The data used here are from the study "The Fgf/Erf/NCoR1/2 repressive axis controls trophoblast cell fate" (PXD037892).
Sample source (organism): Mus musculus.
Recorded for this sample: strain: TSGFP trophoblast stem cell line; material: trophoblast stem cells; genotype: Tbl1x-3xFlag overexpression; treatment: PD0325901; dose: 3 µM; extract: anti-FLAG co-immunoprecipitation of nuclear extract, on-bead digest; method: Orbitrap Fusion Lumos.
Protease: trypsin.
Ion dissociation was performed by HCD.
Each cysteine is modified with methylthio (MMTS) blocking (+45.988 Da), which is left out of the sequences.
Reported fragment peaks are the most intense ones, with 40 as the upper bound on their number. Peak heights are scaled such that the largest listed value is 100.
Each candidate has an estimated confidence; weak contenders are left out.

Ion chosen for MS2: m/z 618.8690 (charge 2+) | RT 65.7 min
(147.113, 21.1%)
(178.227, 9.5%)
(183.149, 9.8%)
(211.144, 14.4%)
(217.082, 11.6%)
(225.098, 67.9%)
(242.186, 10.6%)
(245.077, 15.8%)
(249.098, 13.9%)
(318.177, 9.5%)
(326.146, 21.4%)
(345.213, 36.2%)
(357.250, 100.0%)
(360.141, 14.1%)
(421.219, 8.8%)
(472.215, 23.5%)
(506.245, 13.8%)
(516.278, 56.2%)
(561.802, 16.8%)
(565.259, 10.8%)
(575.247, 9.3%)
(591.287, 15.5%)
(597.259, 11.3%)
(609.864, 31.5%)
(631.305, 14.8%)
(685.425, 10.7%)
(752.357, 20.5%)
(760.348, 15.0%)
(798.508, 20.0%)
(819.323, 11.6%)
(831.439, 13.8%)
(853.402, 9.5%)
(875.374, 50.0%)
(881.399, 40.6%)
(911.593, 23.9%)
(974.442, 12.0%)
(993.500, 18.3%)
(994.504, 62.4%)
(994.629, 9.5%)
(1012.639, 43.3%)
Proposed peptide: SHTILLVQPTK
Conf.: confident
Other possibilities: none
PTMs: none
Mass error: -0.3 ppm
Intensity explained: 32%
Cleavages seen: 6 of 10
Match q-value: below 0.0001
Protein: Enhancer of rudimentary homolog (Erh, P84089)
Location: 2-12
Species: Mus musculus
Neutral mass: 1235.723 Da
Peak annotations: 147.113 [y(1)+] | 225.098 [b(2)+] | 326.146 [b(3)+] | 345.213 [y(3)+] | 421.219 [b(4)-H2O+] | 609.864 [prec-H2O++] | 685.425 [y(6)+] | 798.508 [y(7)+] | 911.593 [y(8)+] | 994.629 [y(9)-H2O+] | 1012.639 [y(9)+]